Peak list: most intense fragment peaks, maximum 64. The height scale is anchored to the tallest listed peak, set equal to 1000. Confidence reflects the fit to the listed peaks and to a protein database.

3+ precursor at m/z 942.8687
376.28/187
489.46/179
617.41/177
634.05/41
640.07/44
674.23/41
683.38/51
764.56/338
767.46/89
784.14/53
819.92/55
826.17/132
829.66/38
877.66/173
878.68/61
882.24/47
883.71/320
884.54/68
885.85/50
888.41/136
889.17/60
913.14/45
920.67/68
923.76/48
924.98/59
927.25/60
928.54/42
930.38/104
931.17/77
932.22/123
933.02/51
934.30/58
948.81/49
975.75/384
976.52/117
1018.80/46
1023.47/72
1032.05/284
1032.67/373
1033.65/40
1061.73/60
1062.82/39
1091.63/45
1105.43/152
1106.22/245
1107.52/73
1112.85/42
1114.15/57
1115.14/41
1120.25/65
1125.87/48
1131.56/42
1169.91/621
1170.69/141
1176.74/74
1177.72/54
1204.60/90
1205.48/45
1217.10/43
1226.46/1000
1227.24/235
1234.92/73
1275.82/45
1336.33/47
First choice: (tmt)-HNAVNATLIDSWVDIAIFQLK(tmt) (confidence 0.99)
Modified residues: a TMT 6/10/11-plex tag on the N-terminus and a TMT 6/10/11-plex tag on K21
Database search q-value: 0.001
From protein: Aminoacyl tRNA synthase complex-interacting multifunctional protein 2 (AIMP2, Q13155)
Position in protein: 225-245
Organism: Homo sapiens
Precursor neutral mass: 2825.584 Da
Annotation:
  376.28 y1+
  489.46 y2+
  617.41 y3+
  764.56 y4+
  877.66 y5+
  1061.73 y7+
  1176.74 y8+
  1275.82 y9+
  640.07 b10++
  683.38 b11++
  826.17 b13++
  883.71 b14++
  975.75 b16++
  1105.43 b18++
  1169.91 b19++
  1226.46 b20++
  767.46 b12-H2O++
  1032.05 b17++ or y16++
  878.68 y5+ 13C
  1062.82 y7+ 13C
  1177.72 y8+ 13C

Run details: Organism(s): Homo sapiens. Digestion enzyme: trypsin. The spectra come from Orbitrap Fusion Lumos, and fragmentation was by CID. Fragment masses are of low resolution, good to about 0.5 m/z.